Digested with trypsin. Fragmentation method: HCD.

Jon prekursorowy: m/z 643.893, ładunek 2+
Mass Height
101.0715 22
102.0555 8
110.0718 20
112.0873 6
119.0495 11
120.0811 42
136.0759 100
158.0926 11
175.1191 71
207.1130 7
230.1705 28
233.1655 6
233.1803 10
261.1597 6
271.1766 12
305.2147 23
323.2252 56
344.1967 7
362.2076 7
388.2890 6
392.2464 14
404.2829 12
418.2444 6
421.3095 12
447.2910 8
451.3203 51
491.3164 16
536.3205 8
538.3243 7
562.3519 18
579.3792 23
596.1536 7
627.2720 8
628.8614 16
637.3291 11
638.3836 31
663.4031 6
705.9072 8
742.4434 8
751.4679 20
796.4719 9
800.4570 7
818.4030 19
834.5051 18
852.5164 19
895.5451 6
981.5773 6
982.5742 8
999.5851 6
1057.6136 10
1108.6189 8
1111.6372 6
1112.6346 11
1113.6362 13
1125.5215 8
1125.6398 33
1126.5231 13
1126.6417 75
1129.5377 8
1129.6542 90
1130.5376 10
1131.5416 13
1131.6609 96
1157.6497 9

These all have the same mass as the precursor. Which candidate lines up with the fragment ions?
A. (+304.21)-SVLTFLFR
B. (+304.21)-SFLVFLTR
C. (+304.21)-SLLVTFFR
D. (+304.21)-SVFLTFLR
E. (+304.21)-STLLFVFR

D ((+304.21)-SVFLTFLR). Matches among the b and y ions: 6 for A, 5 for B, 3 for C, 10 for D and 3 for E.

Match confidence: 99%
Explained peaks: 112.0873: immonium R-NH3 | 120.0811: immonium F | 158.0926: y1-NH3 | 175.1191: y1 | 271.1766: y2-NH3 | 305.2147: cleaved tag | 344.1967: internal FLT-H2O | 362.2076: internal FLT | 392.2464: b1 | 418.2444: y3-NH3 | 491.3164: b2 | 536.3205: y4 | 638.3836: b3 | 751.4679: b4 | 796.4719: y6 | 834.5051: b5-H2O | 852.5164: b5 | 895.5451: y7 | 981.5773: b6-H2O | 999.5851: b6